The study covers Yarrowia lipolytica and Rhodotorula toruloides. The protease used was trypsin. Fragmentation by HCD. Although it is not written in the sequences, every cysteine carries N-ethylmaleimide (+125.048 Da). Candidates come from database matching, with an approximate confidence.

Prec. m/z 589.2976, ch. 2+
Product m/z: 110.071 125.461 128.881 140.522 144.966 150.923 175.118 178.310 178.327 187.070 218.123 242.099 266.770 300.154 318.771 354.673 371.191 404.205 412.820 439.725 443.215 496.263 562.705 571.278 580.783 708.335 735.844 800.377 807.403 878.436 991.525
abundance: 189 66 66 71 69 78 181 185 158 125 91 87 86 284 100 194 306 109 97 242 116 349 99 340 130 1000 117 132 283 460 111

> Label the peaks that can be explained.
175.118 y1 +R
443.215 y3 +MH
571.278 y4 +Q
708.335 y5 +H
354.673 y5^2+
807.403 y6 +V
404.205 y6^2+
878.436 y7 +A
439.725 y7^2+
991.525 y8 +I
496.263 y8^2+
187.070 b2 +GE
300.154 b3 +I
371.191 b4 +A
580.783 precursor-NH3^2+
110.071 imm H

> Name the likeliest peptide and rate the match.
1) GEIAVHQMHR, probability 99%